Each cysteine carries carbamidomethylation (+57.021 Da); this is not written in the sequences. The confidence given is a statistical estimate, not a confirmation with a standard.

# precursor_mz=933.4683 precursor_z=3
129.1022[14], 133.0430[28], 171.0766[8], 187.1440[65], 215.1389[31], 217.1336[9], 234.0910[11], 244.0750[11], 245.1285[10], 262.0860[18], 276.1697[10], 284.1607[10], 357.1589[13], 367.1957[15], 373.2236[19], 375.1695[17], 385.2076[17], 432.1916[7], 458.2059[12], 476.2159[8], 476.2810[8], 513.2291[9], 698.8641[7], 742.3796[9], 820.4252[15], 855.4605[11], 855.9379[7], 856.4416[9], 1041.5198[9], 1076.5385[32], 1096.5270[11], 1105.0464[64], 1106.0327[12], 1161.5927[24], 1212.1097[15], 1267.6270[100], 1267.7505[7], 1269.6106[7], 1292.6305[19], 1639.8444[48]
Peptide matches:
  TLCTLGPNETAPFKPEGELHELSTR isolated at M+1 - 90%
Calculated monoisotopic mass: 2796.3752 Da; Cleavages seen: 13 of 24; Species: Homo sapiens; Precursor neutral mass: 2797.383 Da (M+1 peak); Order not shown by the fragments: T1-L2, P7-T10, P12-K14, P15-E16, G17-E18, H20-E21, L22-S23, T24-R25
Ion assignments: 133.0430 [imm C(cam)] | 187.1440 [a2] | 215.1389 [b2] | 217.1336 [int. PF-CO] | 234.0910 [int. CT-CO] | 244.0750 [int. CT-H2O] | 245.1285 [int. PF] | 262.0860 [int. CT] | 276.1697 [y2] | 357.1589 [b3-H2O] | 373.2236 [int. PFK] | 375.1695 [b3] | 432.1916 [int. CTLG] | 458.2059 [b4-H2O] | 476.2159 [b4] | 476.2810 [y4] | 513.2291 [int. PNETA] | 742.3796 [y6] | 820.4252 [y14 2+] | 855.4605 [y7] | 855.9379 [y15 2+] | 856.4416 [y15 2+ isotope] | 1041.5198 [y9] | 1076.5385 [y19 2+] | 1096.5270 [y20-NH3 2+] | 1105.0464 [y20 2+] | 1161.5927 [y21 2+] | 1212.1097 [y22 2+] | 1267.6270 [y11] | 1639.8444 [y14]

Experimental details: The sample was sourced from Homo sapiens. The sample: clinical group: histologically normal; time: adult; material: B cells; extract: basic reversed-phase peptide fractionation; method: basic reversed-phase fractionation, LTQ Orbitrap Elite; fraction: 09. Proteolysis was carried out with trypsin. The technique used to fragment the peptides was HCD.